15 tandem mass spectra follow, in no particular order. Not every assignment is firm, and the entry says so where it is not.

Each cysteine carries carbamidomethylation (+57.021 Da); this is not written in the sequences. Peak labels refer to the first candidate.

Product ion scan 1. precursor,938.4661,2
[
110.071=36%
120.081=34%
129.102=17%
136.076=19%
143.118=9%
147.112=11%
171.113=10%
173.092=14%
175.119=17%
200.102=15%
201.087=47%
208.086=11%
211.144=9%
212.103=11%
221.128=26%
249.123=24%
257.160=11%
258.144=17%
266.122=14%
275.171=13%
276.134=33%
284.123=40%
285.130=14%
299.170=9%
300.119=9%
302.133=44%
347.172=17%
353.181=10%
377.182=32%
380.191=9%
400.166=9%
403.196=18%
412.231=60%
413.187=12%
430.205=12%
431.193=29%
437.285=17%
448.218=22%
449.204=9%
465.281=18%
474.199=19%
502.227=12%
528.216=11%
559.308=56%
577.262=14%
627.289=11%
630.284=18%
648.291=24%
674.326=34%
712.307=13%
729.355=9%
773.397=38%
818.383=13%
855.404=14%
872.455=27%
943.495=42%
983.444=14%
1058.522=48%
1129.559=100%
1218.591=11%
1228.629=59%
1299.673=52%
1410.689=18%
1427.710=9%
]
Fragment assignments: y1 (147.112), y2 (275.171), y3 (412.231), y5 (674.326), y6 (773.397), y7 (872.455), y8 (943.495), y9 (1058.522), y10 (1129.559), y11 (1228.629), y12 (1299.673), y13 (1427.710), b2 (201.087), b3 (302.133), b4 (449.204), b5 (577.262), b6 (648.291), y1-H2O (129.102), y2-H2O (257.160), y2-NH3 (258.144), y13-NH3 (1410.689), b3-H2O (284.123), b4-H2O (431.193), b6-H2O (630.284), b7-H2O (729.355), a2 (173.092), internal AV-CO (143.118), internal AV (171.113), internal QA (200.102), internal TF-CO (221.128), internal TF (249.123), internal HQ (266.122), internal FQ (276.134), internal QAV (299.170), internal FQA (347.172), internal TFQ (377.182), internal TFQA (448.218), internal DFHQ (528.216), imm(H) (110.071), imm(F) (120.081)
Assignment: AETFQAVADAVVDFHQK
Reliability: 0.99
Theoretical neutral mass: 1874.9163 Da | Intensity explained: 75% | Cleavages seen: 14 of 16 | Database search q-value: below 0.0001 | Neutral mass: 1874.918 Da

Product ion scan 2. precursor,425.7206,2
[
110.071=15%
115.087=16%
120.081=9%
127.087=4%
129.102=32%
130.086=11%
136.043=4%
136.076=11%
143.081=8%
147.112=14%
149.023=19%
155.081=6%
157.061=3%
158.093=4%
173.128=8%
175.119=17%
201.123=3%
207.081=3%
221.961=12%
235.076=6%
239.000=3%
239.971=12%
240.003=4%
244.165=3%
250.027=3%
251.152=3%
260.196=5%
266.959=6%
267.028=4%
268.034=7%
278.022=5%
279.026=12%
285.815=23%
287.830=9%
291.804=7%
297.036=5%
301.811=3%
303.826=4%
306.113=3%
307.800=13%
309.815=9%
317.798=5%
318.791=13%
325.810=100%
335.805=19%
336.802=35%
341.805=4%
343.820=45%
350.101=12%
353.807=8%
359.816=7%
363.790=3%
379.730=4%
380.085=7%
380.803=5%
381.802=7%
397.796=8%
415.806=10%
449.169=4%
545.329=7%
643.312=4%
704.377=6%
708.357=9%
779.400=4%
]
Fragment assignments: y1 (147.112), y2 (260.196), y6 (708.357), y7 (779.400), b2 (143.081), y1-H2O (129.102), y1-NH3 (130.086), a2 (115.087)
Assignment: AAM(ox)SDVLK
Reliability: 0.90
Theoretical neutral mass: 849.4266 Da | Intensity explained: 15% | Cleavages seen: 4 of 7 | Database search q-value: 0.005 | Neutral mass: 849.427 Da

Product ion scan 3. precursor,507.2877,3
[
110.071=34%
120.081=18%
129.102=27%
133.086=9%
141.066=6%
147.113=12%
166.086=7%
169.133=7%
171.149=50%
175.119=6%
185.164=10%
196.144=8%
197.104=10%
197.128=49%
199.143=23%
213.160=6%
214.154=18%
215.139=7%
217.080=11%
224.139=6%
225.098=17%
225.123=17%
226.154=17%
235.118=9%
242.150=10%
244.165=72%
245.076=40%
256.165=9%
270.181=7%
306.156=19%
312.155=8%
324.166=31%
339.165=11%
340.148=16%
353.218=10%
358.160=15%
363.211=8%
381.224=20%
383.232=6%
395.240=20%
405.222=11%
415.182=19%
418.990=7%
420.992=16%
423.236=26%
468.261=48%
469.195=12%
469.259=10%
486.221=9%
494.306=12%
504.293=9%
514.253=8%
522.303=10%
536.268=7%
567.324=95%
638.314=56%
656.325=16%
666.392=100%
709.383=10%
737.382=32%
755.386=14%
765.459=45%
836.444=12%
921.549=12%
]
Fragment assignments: y1 (147.113), y2 (244.165), y3 (381.224), y4 (468.261), y5 (567.324), y6 (666.392), y7 (765.459), y7²⁺ (383.232), y9 (921.549), b2 (242.150), b4 (486.221), b6 (656.325), b7 (755.386), y1-H2O (129.102), y2-H2O (226.154), y3-H2O (363.211), b2-H2O (224.139), b2-NH3 (225.123), b3-H2O (339.165), b3-NH3 (340.148), b4-NH3 (469.195), b6-H2O (638.314), b7-H2O (737.382), b8-H2O (836.444), a2 (214.154), internal VV-CO (171.149), internal SH-CO (197.104), internal VV (199.143), internal DE-CO (217.080), internal SH (225.098), internal HP (235.118), internal DE (245.076), internal GVV (256.165), internal LGV (270.181), internal VSH-H2O (306.156), internal VSH (324.166), internal LDE (358.160), internal DELG (415.182), internal VVSH (423.236), imm(H) (110.071)
Assignment: QLDELGVVVVSHPK
Reliability: 0.99
Theoretical neutral mass: 1518.8406 Da | Intensity explained: 79% | Cleavages seen: 11 of 13 | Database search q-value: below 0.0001 | Neutral mass: 1518.841 Da

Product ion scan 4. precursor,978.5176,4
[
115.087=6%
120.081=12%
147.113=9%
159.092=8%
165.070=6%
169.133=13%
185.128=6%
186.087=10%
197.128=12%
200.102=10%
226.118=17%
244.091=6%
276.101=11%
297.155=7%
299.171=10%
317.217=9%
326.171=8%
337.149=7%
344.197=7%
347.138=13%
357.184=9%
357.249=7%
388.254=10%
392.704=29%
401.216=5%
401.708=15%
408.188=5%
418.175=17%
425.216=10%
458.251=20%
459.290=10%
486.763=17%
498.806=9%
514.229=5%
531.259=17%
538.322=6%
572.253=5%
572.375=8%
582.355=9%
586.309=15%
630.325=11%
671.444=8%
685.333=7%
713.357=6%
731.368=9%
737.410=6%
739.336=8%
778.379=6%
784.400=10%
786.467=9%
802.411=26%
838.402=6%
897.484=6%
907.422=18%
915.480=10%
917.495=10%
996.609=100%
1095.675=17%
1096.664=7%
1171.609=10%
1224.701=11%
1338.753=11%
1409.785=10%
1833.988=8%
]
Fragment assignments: y1 (147.113), y3 (317.217), y4 (388.254), y5 (459.290), y6 (572.375), y7 (671.444), y8 (786.467), y10 (996.609), y10²⁺ (498.806), y11 (1095.675), y12 (1224.701), y13 (1338.753), y14 (1409.785), y18 (1833.988), y18²⁺ (917.495), b2 (276.101), b3 (347.138), b4 (418.175), b5 (531.259), b6 (630.325), b7 (731.368), b8 (802.411), b9 (915.480), b12 (1171.609), b5-NH3 (514.229), b7-H2O (713.357), b8-H2O (784.400), b9-H2O (897.484), internal PV-CO (169.133), internal AI (185.128), internal GQ (186.087), internal PV (197.128), internal QA (200.102), internal PQ (226.118), internal NE (244.091), internal QAP (297.155), internal LGQ (299.171), internal EVP (326.171), internal PVF (344.197), internal PVFG (401.216), internal PIDVL (538.322), imm(F) (120.081)
Assignment: M(ox)QAAIVTALGQAPVFGTFEEPQAQANEVPIDVLAAGIK
Reliability: 0.99
Theoretical neutral mass: 3910.0186 Da | Intensity explained: 70% | Cleavages seen: 22 of 37 | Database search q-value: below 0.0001 | Neutral mass: 3910.041 Da

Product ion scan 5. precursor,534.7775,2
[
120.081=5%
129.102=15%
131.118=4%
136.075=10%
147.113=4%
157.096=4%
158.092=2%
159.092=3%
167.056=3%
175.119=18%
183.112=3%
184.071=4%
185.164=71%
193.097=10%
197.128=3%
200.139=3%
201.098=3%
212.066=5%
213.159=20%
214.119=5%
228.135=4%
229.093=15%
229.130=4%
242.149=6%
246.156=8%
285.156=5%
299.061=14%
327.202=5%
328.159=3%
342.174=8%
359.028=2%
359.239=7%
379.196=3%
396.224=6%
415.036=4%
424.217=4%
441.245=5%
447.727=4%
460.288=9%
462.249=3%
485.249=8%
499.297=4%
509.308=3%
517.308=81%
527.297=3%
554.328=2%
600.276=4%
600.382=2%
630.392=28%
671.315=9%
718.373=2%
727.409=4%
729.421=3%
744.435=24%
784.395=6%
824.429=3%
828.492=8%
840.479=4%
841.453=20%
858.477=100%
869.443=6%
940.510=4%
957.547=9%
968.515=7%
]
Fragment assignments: y1 (175.119), y3 (485.249), y4 (600.276), y5 (671.315), y6 (784.395), b2 (157.096), b3 (285.156), y1-NH3 (158.092), y7-H2O²⁺ (447.727), a2 (129.102), imm(F) (120.081), imm(Y) (136.075)
Assignment: GVQLADFYR
Reliability: 0.90
Theoretical neutral mass: 1067.5400 Da | Intensity explained: 14% | Cleavages seen: 6 of 8 | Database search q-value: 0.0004 | Neutral mass: 1067.540 Da

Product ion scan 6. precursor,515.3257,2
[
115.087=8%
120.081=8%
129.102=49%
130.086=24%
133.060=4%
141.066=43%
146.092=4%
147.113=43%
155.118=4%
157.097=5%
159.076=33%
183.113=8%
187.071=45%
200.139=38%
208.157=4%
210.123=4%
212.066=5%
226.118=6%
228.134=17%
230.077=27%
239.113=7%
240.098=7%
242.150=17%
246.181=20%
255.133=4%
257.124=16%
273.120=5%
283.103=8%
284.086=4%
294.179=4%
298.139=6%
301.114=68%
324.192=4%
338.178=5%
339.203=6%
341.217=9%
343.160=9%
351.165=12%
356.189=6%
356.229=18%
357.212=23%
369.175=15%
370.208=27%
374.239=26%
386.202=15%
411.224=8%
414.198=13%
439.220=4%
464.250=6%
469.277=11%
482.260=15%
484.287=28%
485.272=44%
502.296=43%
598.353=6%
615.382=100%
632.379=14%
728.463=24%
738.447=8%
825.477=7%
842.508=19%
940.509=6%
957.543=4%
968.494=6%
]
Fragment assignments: y1 (147.113), y2 (294.179), y5 (632.379), b2 (157.097), y1-NH3 (130.086), a2 (129.102), imm(F) (120.081)
Assignment: GVLKPQIFK
Reliability: 0.90
Theoretical neutral mass: 1028.6383 Da | Intensity explained: 14% | Cleavages seen: 4 of 8 | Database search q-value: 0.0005 | Neutral mass: 1028.637 Da

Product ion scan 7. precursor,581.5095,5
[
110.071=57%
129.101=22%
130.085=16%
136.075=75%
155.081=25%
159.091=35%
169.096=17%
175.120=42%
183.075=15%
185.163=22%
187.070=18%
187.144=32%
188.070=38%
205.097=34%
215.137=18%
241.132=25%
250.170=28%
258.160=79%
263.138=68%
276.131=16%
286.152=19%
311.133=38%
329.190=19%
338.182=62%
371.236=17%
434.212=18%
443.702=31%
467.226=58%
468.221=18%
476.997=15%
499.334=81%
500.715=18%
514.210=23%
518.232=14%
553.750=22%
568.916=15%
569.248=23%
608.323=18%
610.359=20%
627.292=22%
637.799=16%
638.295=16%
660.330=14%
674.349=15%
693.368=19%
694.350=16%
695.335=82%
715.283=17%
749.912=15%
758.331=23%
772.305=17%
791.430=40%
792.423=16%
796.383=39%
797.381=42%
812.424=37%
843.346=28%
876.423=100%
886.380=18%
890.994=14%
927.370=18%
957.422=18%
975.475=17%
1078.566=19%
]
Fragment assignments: y4 (499.334), y4²⁺ (250.170), y6 (791.430), y9 (1078.566), y10²⁺ (608.323), y12²⁺ (693.368), y13²⁺ (749.912), y1-H2O (129.101), y1-NH3 (130.085), y5-H2O (610.359), b2-NH3 (183.075), b3-NH3 (311.133), b9-H2O²⁺ (518.232), b10-H2O²⁺ (553.750), b12-H2O²⁺ (637.799), b12-NH3²⁺ (638.295), b13-H2O²⁺ (694.350), imm(H) (110.071), imm(Y) (136.075)
Assignment: QAQVVM(ox)HDQAPALIVAHSTVYEPVRK
Reliability: 0.60
Neutral mass: 2902.511 Da

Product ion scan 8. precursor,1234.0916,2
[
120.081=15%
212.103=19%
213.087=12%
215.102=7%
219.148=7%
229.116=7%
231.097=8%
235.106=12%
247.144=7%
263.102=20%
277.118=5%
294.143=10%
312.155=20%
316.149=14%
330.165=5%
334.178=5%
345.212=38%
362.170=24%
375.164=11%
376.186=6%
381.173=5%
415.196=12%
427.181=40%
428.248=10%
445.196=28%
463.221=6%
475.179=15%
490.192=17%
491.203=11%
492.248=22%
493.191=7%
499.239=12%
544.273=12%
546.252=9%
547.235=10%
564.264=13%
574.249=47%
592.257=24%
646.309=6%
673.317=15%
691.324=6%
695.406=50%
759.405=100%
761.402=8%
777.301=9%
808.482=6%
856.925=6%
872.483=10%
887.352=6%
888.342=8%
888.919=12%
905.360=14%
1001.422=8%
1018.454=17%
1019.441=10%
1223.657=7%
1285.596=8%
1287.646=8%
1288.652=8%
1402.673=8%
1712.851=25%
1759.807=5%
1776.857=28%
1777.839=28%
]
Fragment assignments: y3 (345.212), y4 (492.248), y7 (759.405), y8 (872.483), y12 (1287.646), y13 (1402.673), y16 (1776.857), y16²⁺ (888.919), b2 (231.097), b3 (330.165), b4 (445.196), b5 (592.257), b6 (691.324), y4-CH4SO (428.248), y7-CH4SO (695.406), y12-CH4SO (1223.657), y16-CH4SO (1712.851), y16-NH3 (1759.807), y16-CH4SO²⁺ (856.925), b2-H2O (213.087), b3-H2O (312.155), b4-H2O (427.181), b5-H2O (574.249), b6-H2O (673.317), a5 (564.264), internal PN (212.103), internal VD (215.102), internal FV-CO (219.148), internal DF-CO (235.106), internal FV (247.144), internal DF (263.102), internal TVD (316.149), internal VDF (362.170), internal PNY (375.164), internal PAVM(ox) (415.196), internal PNYD (490.192), imm(F) (120.081), y12 M+1 (1288.652)
Assignment: ETVDFVPNYDGTEQIPAVM(ox)PTK
Reliability: 0.99
Theoretical neutral mass: 2466.1625 Da | Intensity explained: 75% | Cleavages seen: 11 of 21 | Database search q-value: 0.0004 | Neutral mass: 2466.169 Da

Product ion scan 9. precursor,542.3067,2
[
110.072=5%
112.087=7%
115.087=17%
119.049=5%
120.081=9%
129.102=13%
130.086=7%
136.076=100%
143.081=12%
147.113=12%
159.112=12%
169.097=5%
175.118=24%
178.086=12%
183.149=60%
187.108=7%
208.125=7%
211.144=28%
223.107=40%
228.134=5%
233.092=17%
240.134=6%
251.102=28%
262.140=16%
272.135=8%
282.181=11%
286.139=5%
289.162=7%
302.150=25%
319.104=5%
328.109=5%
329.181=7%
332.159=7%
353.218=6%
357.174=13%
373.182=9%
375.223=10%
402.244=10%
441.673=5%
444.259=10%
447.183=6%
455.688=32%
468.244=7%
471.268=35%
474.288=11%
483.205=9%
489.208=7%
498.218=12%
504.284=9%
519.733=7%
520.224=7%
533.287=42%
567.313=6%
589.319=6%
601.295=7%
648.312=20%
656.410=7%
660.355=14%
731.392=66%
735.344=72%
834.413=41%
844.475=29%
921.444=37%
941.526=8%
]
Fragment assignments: y1 (147.113), y2 (262.140), y3 (375.223), y4 (474.288), y5 (589.319), y6 (660.355), y7 (731.392), y8 (844.475), y9 (941.526), y9²⁺ (471.268), b2 (143.081), b3 (240.134), b4 (353.218), y1-H2O (129.102), y1-NH3 (130.086), a2 (115.087), internal APL (282.181), internal ADV (286.139), internal AADV (357.174), internal PLAAD (468.244), internal PLAADV (567.313)
Assignment: AAPLAADVIDK
Reliability: 0.99
Theoretical neutral mass: 1082.5972 Da | Intensity explained: 28% | Cleavages seen: 9 of 10 | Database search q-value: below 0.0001 | Neutral mass: 1082.599 Da

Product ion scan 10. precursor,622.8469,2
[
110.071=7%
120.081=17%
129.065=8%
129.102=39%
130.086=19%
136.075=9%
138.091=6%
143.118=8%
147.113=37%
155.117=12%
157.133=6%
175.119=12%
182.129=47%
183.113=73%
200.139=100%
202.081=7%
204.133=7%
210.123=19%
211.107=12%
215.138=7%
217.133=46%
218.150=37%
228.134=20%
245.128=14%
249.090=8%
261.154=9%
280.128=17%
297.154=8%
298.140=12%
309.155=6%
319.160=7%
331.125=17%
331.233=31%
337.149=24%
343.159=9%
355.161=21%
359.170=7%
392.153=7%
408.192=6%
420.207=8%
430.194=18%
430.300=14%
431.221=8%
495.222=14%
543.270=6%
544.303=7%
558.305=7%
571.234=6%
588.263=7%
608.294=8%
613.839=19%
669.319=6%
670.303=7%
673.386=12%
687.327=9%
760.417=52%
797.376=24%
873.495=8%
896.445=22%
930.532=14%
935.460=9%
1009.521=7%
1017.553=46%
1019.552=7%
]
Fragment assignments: y1 (147.113), y2 (218.150), y3 (331.233), y4 (430.300), y6 (673.386), y7 (760.417), y8 (873.495), y9 (930.532), y10 (1017.553), b2 (228.134), y1-H2O (129.102), y1-NH3 (130.086), b2-H2O (210.123), b2-NH3 (211.107), b3-H2O (297.154), b3-NH3 (298.140), b4-NH3 (355.161), b7-NH3 (669.319), b8-H2O (797.376), b9-H2O (896.445), b10-H2O (1009.521), a2 (200.139), precursor-H2O²⁺ (613.839), internal SN (202.081), internal SNE (331.125), internal NEV (343.159), internal SNEV (430.194)
Assignment: QVSGLSNEVIAK
Reliability: 0.99
Theoretical neutral mass: 1243.6772 Da | Intensity explained: 57% | Cleavages seen: 9 of 11 | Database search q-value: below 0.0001 | Neutral mass: 1243.679 Da

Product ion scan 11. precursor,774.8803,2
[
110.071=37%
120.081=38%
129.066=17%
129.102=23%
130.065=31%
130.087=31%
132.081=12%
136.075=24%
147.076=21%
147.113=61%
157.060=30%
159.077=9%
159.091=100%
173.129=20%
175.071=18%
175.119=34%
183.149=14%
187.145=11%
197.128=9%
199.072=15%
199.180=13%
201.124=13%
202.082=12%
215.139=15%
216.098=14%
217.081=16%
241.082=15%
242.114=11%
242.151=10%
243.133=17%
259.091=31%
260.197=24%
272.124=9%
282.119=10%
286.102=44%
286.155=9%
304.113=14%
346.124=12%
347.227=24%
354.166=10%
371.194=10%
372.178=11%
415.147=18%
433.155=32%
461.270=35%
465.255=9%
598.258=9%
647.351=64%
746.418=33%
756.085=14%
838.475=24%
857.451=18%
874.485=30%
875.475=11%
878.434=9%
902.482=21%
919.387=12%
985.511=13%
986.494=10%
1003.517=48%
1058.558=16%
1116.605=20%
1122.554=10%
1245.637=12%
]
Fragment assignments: y1 (147.113), y2 (260.197), y3 (347.227), y4 (461.270), y5 (647.351), y6 (746.418), y7 (874.485), y8 (1003.517), y9 (1116.605), y10 (1245.637), b2 (175.071), b3 (304.113), b4 (433.155), y1-H2O (129.102), y1-NH3 (130.087), y7-NH3 (857.451), y8-H2O (985.511), y8-NH3 (986.494), b2-H2O (157.060), b3-H2O (286.102), b4-H2O (415.147), a2 (147.076), internal SI-CO (173.129), internal SE-H2O (199.072), internal SI (201.124), internal NS (202.082), internal EL-CO (215.139), internal SE (217.081), internal EE-H2O (241.082), internal EL (243.133), internal EE (259.091), internal VW (286.155), internal SEE (346.124), internal EEL-H2O (354.166), internal LEQ (371.194), internal EEL (372.178), imm(W) (159.091)
Assignment: SSEELEQVWNSIK
Reliability: 0.99
Theoretical neutral mass: 1547.7468 Da | Intensity explained: 68% | Cleavages seen: 11 of 12 | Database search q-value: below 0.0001 | Neutral mass: 1547.746 Da

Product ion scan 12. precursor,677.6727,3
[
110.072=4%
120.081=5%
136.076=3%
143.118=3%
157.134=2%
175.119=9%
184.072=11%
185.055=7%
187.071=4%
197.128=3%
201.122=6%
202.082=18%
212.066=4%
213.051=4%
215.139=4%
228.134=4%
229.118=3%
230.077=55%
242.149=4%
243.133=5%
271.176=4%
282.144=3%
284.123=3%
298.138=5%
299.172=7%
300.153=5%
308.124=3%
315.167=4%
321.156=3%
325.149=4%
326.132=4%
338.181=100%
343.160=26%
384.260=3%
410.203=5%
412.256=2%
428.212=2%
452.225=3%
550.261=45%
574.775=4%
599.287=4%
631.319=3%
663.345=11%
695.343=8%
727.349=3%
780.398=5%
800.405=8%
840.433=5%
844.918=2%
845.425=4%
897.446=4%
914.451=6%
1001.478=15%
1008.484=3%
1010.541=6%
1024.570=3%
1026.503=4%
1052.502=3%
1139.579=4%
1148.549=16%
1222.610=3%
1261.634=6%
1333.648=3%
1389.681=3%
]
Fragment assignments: y1 (175.119), y2 (338.181), y4 (550.261), y5 (663.345), y6 (800.405), y7 (914.451), y8 (1001.478), y9 (1148.549), y9²⁺ (574.775), y10 (1261.634), y10²⁺ (631.319), y12 (1389.681), y12²⁺ (695.343), y14²⁺ (780.398), y15²⁺ (844.918), b2 (230.077), b3 (343.160), y2-NH3 (321.156), b2-H2O (212.066), b2-NH3 (213.051), b3-H2O (325.149), b3-NH3 (326.132), a2 (202.082), a3 (315.167), internal EG (187.071), internal DI-CO (201.122), internal IE-CO (215.139), internal GLG (228.134), internal DI (229.118), internal LGA (242.149), internal IE (243.133), internal IEG-H2O (282.144), internal GLGA (299.172), internal IEG (300.153), internal SNHI (452.225), imm(H) (110.072), imm(F) (120.081), imm(Y) (136.076), y15²⁺ M+1 (845.425)
Assignment: NDIEGLGALFSNHIPDYR
Reliability: 0.99
Theoretical neutral mass: 2029.9858 Da | Intensity explained: 81% | Cleavages seen: 13 of 17 | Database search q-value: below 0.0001 | Neutral mass: 2029.996 Da

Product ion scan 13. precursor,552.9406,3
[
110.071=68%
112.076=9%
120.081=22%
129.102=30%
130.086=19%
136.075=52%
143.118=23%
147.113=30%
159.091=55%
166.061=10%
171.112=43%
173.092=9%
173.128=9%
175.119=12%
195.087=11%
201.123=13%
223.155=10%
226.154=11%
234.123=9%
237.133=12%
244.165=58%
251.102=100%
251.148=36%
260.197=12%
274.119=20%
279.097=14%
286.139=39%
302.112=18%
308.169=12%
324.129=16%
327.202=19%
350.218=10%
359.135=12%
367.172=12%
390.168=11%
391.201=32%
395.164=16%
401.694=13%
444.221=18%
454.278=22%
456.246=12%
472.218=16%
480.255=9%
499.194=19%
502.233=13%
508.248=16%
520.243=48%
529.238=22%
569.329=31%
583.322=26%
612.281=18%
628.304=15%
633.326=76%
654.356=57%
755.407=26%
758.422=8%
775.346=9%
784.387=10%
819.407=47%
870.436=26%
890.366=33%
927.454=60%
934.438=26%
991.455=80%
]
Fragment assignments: y1 (147.113), y2 (260.197), y4 (454.278), y5 (583.322), y6 (654.356), y11²⁺ (633.326), b2 (279.097), b4 (529.238), b5 (628.304), b6 (775.346), b7 (890.366), b8²⁺ (502.233), y1-H2O (129.102), y1-NH3 (130.086), a2 (251.102), internal GHL (308.169), internal EGH (324.129), internal IHV (350.218), internal AEGH (395.164), internal HVM(ox)D (499.194), imm(H) (110.071), imm(Y) (136.075)
Assignment: DYIHVM(ox)DLAEGHLK
Reliability: 0.99
Theoretical neutral mass: 1655.7977 Da | Intensity explained: 41% | Cleavages seen: 11 of 13 | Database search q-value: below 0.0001 | Neutral mass: 1655.800 Da

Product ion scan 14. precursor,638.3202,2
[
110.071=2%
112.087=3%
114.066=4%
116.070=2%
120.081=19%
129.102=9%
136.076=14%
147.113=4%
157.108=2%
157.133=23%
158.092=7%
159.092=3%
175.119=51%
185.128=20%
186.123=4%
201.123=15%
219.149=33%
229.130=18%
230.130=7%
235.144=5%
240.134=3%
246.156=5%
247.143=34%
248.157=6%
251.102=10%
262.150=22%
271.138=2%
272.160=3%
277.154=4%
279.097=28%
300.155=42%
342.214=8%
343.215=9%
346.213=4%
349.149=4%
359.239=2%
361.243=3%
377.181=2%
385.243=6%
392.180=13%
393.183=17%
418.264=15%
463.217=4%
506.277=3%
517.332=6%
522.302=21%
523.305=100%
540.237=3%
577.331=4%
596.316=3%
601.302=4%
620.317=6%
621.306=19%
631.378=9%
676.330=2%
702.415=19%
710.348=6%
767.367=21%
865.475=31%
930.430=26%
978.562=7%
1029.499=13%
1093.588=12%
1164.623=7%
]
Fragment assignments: y1 (175.119), y2 (262.150), y3 (377.181), y4 (540.237), y6 (710.348), y7 (767.367), y8 (930.430), y9 (1029.499), b2 (247.143), b3 (346.213), y1-H2O (157.108), y1-NH3 (158.092), b2-H2O (229.130), a2 (219.149), internal LYD (392.180), imm(R-NH3) (112.087), imm(F) (120.081), imm(Y) (136.076)
Assignment: VFVYGGLYDSR
Reliability: 0.50
Next best: VFVYGGIYDSR - 0.50
The I/L forms fit the peaks equally well.
Neutral mass: 1274.626 Da

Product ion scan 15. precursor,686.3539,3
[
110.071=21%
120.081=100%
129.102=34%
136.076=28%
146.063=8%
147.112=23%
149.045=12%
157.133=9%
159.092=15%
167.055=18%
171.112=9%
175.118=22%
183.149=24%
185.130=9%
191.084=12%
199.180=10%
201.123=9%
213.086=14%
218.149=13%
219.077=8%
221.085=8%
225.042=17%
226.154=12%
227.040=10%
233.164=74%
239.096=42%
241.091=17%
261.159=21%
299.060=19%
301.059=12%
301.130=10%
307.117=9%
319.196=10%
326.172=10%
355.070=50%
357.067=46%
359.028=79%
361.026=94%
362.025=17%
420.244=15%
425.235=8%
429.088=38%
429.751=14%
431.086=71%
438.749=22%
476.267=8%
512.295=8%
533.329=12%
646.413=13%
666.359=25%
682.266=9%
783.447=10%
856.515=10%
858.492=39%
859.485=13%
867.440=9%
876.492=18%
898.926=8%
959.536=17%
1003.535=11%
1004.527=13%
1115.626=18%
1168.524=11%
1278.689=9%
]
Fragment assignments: y1 (147.112), y2 (218.149), y3 (319.196), y4 (420.244), y5 (533.329), y6 (646.413), y8 (858.492), y8²⁺ (429.751), y9 (959.536), y11 (1115.626), y12 (1278.689), b2 (261.159), y1-H2O (129.102), y2-NH3 (201.123), a2 (233.164), internal PDI (326.172), imm(H) (110.071), imm(F) (120.081), imm(Y) (136.076)
Assignment: LFAYM(ox)HYGVTPDILTTAK
Reliability: 0.99
Theoretical neutral mass: 2056.0339 Da | Intensity explained: 35% | Cleavages seen: 11 of 17 | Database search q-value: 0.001 | Neutral mass: 2056.040 Da

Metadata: Protein digestion was performed with trypsin. The measurements used Q Exactive as the mass spectrometer and HCD for fragmentation.